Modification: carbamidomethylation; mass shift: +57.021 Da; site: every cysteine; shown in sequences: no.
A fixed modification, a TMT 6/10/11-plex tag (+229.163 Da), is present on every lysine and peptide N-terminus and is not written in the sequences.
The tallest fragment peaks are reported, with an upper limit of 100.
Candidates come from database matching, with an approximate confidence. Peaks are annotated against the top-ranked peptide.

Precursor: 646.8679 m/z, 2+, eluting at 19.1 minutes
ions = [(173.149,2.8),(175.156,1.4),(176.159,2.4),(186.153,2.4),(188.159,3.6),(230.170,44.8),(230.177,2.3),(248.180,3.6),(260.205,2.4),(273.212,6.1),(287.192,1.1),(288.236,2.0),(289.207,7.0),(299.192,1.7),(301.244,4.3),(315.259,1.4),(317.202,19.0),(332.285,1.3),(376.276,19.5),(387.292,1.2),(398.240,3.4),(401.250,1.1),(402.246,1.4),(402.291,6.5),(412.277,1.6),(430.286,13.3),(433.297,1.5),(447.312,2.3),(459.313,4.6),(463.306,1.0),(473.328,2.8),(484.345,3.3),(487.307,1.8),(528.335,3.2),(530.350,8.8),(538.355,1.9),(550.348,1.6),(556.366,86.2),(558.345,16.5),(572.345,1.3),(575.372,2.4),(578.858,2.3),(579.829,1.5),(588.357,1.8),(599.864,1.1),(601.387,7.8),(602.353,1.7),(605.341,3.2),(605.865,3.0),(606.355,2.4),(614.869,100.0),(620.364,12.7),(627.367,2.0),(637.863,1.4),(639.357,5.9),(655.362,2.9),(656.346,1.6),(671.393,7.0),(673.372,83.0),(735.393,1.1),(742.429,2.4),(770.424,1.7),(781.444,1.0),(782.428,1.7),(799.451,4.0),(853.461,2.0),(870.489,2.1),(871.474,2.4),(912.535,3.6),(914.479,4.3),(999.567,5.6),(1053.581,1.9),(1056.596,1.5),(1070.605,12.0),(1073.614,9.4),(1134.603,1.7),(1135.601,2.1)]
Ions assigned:
m/z 376.276: y1 +K
m/z 620.364: y3 +PM[Oxidation]
m/z 735.393: y4 +D
m/z 317.202: b1 +S
m/z 430.286: b2 +L
m/z 558.345: b3 +Q
m/z 673.372: b4 +D
m/z 770.424: b5 +P
m/z 459.313: y2-CH4SO
m/z 556.366: y3-CH4SO
m/z 602.353: y3-H2O
m/z 671.393: y4-CH4SO
m/z 799.451: y5-CH4SO
m/z 912.535: y6-CH4SO
m/z 412.277: b2-H2O
m/z 655.362: b4-H2O
m/z 656.346: b4-NH3
m/z 853.461: b6-CH4SO
m/z 289.207: a1
m/z 402.291: a2
m/z 530.350: a3
m/z 742.429: a5
m/z 614.869: precursor-CH4SO(2+)
m/z 637.863: precursor-H2O(2+)
m/z 230.170: tag ion
Best hit: SLQDPM[Oxidation]K (99%)
Modified residues: oxidation on M6
Calculated mass: 1291.7212 Da
Mass error: +0.1 ppm
Backbone bonds with an ion: 6 of 6
Protein: Islet cell autoantigen 1 (Ica1, Q63054)
Stretches of unproven order: none

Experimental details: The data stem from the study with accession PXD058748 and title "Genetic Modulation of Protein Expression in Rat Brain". The biological material was derived from Rattus norvegicus. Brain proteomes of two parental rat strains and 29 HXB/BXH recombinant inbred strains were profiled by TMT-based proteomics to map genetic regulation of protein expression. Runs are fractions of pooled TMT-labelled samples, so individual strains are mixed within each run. The sample: material: whole brain. The digestion used trypsin. Precursors were fragmented using HCD; instrument: Orbitrap Fusion.